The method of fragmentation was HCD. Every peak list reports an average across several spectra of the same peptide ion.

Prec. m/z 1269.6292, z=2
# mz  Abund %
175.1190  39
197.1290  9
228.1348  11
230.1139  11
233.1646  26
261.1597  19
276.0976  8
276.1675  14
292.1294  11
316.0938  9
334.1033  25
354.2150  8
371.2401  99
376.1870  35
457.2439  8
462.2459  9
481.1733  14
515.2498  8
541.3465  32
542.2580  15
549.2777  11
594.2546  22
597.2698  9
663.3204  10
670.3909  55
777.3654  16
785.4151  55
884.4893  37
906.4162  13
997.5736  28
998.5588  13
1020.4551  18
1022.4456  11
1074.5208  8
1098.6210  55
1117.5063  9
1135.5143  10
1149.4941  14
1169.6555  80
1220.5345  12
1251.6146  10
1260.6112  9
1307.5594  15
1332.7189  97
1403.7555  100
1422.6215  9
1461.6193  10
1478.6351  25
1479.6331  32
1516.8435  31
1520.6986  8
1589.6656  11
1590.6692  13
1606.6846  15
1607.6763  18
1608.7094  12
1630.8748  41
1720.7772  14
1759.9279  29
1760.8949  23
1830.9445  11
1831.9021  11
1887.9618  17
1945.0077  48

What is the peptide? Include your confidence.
{"LFDW[Dioxidation]GGAENLAYATLVDEGIPVR": 0.99}

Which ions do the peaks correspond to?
{"175.1190": "y(1)", "197.1290": "internal PV", "228.1348": "internal NL", "233.1646": "a(2)", "261.1597": "b(2)", "276.0976": "internal W[Dioxidation]G", "334.1033": "internal DW[Dioxidation]", "354.2150": "y(3)-NH3", "371.2401": "y(3)", "376.1870": "b(3)", "481.1733": "internal FDW[Dioxidation]", "541.3465": "y(5)", "594.2546": "b(4)", "670.3909": "y(6)", "785.4151": "y(7)", "884.4893": "y(8)", "997.5736": "y(9)", "1098.6210": "y(10)", "1117.5063": "b(10)-H2O", "1135.5143": "b(10)", "1169.6555": "y(11)", "1260.6112": "p-H2O++", "1332.7189": "y(12)", "1403.7555": "y(13)", "1422.6215": "b(13)-H2O", "1516.8435": "y(14)", "1630.8748": "y(15)", "1759.9279": "y(16)", "1830.9445": "y(17)", "1887.9618": "y(18)", "1945.0077": "y(19)"}

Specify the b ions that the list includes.
b2, b3, b4 and b10.

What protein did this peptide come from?
2-oxoglutarate dehydrogenase E1 component (sucA, P0AFG3), residues 590 to 612.

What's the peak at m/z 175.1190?
m/z 175.1190, ion y(1), the last residue (R), charge 1+.